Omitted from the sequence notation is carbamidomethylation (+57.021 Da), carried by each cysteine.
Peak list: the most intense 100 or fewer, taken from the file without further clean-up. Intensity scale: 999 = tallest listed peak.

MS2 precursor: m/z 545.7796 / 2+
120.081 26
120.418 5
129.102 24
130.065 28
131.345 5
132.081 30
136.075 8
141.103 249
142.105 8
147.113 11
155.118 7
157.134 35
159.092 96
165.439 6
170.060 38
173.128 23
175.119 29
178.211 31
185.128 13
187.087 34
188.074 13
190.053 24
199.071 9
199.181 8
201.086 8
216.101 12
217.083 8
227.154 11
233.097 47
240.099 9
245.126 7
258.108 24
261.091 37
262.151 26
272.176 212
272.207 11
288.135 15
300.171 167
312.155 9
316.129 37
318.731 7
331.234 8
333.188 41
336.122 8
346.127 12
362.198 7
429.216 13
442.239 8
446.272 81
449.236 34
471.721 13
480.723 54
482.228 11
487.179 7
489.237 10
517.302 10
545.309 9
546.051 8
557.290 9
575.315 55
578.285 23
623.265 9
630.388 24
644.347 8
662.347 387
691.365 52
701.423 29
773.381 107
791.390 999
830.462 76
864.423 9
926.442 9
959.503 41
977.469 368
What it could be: {"IWESELASR": "99%"}
Mods: none
Molecular formula: C48H75N13O16
Theoretical neutral mass: 1089.5455 Da
Mass error: -0.8 ppm
Intensity explained: 71%
Backbone bonds with an ion: 8 of 8
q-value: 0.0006
Taxon: Trichoplusia ni
Neutral mass: 1089.545 Da
Order not fixed by the main ion series: none
Identified fragments:
157.134	LA-28 internal
159.092	imm(W)
175.119	y1
185.128	LA internal
199.071	ES-18 internal
217.083	ES internal
245.126	y2-17
262.151	y2
272.176	a2
288.135	WE-28 internal
300.171	b2
316.129	WE internal
333.188	y3
346.127	ESE internal
429.216	b3
446.272	y4
480.723	y8-17(2+)
489.237	y8(2+)
575.315	y5
662.347	y6
773.381	y7-18
791.390	y7
977.469	y8

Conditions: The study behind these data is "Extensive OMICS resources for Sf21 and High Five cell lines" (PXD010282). Species listed for the study: Spodoptera frugiperda and Trichoplusia ni. Sample details: strain: High Five; material: cells; extract: tryptic peptides, high pH reversed-phase prefractionated; method: MaxQuant Andromeda peak list, HCD FTMS. The proteins were cleaved with trypsin. These are deconvoluted peaks, so an ion of higher charge, the precursor included, can appear at its 1+ m/z.